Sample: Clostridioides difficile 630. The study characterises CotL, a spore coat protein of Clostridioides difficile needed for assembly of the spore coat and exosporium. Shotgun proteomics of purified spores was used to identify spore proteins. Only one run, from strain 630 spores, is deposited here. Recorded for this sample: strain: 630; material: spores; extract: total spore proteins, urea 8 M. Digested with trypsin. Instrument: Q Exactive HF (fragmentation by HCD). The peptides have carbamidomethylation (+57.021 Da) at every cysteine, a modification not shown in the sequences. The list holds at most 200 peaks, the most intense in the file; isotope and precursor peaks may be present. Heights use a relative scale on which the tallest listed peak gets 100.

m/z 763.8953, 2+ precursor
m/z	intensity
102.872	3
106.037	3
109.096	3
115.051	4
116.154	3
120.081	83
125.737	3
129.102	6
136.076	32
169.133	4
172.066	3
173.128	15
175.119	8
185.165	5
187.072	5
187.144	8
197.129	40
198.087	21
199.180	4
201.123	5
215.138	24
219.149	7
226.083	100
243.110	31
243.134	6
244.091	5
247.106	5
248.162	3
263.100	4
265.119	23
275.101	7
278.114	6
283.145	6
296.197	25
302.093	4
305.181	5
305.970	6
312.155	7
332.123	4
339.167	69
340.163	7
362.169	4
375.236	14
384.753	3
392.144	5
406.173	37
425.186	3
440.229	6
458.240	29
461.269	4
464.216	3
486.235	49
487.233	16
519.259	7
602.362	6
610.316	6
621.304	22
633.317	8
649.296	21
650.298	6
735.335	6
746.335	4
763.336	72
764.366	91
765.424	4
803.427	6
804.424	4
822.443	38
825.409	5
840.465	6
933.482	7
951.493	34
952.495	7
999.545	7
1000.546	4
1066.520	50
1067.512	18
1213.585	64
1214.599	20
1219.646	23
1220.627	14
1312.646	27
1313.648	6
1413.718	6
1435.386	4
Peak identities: 120.081 (immonium F), 1213.585 (y(10)), 1066.520 (y(9)), 197.129 (b(2)-H2O), 822.443 (y(7)), 951.493 (y(8)), 136.076 (immonium Y), 1312.646 (y(11)), 296.197 (b(3)-H2O), 215.138 (b(2)), 1214.599 (y(10) isotope), 173.128 (internal TV-CO), 375.236 (y(3)), 175.119 (y(1)), 187.144 (a(2)), 952.495 (y(8) isotope), 933.482 (y(8)-H2O), 602.362 (y(5)), 278.114 (internal YN), 1413.718 (y(12)), 1313.648 (y(11) isotope), 392.144 (internal FDE), 187.072 (internal EG), 201.123 (internal TV), 362.169 (internal VFD), 461.269 (b(4)), 263.100 (internal FD)
ID: ITVFDEGYNISIR [0.99]
Calculated mass: 1525.7777 Da
Cleavages seen: 9 of 12
Observed mass: 1525.776 Da